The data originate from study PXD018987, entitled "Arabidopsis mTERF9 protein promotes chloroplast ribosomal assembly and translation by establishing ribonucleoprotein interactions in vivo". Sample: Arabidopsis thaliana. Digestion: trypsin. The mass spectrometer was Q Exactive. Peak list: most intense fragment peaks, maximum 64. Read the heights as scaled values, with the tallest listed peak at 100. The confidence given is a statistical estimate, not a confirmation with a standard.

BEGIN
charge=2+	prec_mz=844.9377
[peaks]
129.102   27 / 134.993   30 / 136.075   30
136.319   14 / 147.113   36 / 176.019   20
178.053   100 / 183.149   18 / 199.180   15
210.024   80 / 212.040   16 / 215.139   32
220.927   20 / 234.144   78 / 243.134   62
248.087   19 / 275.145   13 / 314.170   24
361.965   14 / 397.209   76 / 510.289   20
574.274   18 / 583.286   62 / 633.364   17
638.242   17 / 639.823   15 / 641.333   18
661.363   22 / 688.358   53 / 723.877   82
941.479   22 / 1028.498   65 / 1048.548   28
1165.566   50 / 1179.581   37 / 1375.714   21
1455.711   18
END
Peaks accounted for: {"147.113": "y1", "234.144": "y2", "397.209": "y3", "510.289": "y4", "641.333": "y5", "941.479": "y8", "1028.498": "y9", "1165.566": "y10", "583.286": "y10(2+)", "639.823": "y11(2+)", "1375.714": "y12", "688.358": "y12(2+)", "723.877": "y13(2+)", "243.134": "b2", "314.170": "b3", "661.363": "b6", "1048.548": "b10", "1179.581": "b11", "1455.711": "b13", "129.102": "y1-H2O", "574.274": "y10-H2O(2+)", "215.139": "a2", "136.075": "Imm-Y"}
ID: IEAPIHSSNVMLYSK, high
Modified residues: none; Calculated mass: 1687.8603 Da; Explained intensity: 69%; Bond coverage: 11 of 14; Residues the ladder does not order: I1-E2, S8-V10